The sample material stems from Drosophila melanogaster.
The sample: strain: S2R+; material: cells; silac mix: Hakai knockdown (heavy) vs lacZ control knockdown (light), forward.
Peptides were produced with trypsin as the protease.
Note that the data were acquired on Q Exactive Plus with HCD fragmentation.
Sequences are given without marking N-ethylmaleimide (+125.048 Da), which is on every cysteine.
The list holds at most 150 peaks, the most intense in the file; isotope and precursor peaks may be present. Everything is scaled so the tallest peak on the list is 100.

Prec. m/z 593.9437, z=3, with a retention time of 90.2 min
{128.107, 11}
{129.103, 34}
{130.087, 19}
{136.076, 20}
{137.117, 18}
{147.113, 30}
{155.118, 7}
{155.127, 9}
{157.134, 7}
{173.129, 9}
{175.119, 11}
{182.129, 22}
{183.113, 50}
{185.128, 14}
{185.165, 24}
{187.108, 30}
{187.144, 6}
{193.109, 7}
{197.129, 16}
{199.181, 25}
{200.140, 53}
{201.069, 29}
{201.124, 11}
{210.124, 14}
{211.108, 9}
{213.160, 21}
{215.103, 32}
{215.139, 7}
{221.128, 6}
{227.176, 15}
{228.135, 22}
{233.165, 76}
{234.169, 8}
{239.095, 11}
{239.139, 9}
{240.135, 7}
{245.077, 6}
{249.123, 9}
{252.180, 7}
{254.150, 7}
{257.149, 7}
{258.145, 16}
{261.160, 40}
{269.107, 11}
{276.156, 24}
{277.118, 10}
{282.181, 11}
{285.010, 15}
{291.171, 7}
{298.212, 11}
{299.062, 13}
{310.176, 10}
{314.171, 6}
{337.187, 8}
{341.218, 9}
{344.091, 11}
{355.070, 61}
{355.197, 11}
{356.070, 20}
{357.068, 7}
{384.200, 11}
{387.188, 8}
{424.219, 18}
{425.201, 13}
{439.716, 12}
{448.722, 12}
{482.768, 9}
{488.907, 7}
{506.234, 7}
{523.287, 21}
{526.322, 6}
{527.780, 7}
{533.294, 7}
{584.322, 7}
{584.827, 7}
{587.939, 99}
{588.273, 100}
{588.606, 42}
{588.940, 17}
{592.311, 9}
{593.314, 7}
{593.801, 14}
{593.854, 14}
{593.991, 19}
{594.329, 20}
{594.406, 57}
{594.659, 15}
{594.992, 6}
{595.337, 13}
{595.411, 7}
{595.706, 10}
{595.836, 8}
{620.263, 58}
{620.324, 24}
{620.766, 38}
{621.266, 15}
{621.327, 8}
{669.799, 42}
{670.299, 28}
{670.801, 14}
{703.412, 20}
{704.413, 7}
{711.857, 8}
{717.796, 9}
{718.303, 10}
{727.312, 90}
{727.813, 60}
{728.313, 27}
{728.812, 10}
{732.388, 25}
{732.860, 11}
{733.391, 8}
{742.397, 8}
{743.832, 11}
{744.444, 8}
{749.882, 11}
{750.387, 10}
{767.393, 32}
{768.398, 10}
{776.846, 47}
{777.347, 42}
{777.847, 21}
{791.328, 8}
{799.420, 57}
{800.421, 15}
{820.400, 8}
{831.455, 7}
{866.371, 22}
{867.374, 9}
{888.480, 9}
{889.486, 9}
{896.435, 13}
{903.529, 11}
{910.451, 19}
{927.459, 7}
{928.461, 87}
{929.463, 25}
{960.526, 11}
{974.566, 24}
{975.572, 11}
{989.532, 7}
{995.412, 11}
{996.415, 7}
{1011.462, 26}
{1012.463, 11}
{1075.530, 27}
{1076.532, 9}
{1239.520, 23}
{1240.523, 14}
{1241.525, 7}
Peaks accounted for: 129.103 y1-18, 130.087 y1-17, 147.113 y1, 187.108 internal VD-28, 200.140 a2, 210.124 b2-18, 211.108 b2-17, 215.103 internal VD, 228.135 b2, 245.077 internal DE, 249.123 internal EF-28, 258.145 y2-18, 276.156 y2, 277.118 internal EF, 310.176 b3-17, 314.171 internal VVD, 344.091 internal CD, 384.200 y6^2, 387.188 y3-18, 424.219 b4-18, 425.201 b4-17, 439.716 y7-18^2, 448.722 y7^2, 506.234 y8^2, 523.287 b5-18, 533.294 y4, 587.939 precursor-18^3, 588.273 precursor-18^3 13C, 588.606 precursor-18^3 13C2, 588.940 precursor-18^3 13C3, 620.263 y9^2, 620.324 y5, 620.766 y9^2 13C, 621.266 y9^2 13C2, 621.327 y5 13C, 669.799 y10^2, 670.299 y10^2 13C, 670.801 y10^2 13C2, 718.303 y11-18^2, 727.312 y11^2, 727.813 y11^2 13C, 728.313 y11^2 13C2, 728.812 y11^2 13C3, 743.832 b12-18^2, 767.393 y6, 768.398 y6 13C, 776.846 y12^2, 777.347 y12^2 13C, 777.847 y12^2 13C2, 866.371 b7-18, 867.374 b7-18 13C, 896.435 y7, 995.412 b8-18, 996.415 b8-18 13C, 1011.462 y8, 1012.463 y8 13C, 1239.520 y9, 1240.523 y9 13C, 1241.525 y9 13C2
Candidate sequences:
1. QVVDVCDEFSKEEK - 0.99
Chemical formula: C76H118N18O29S
Monoisotopic mass: 1778.8033 Da
Error: +3.4 ppm
Explained intensity: 50%
Bonds covered: 11 of 13
Neutral mass: 1778.809 Da
Stretches of unproven order: Q1-V2, K11-E12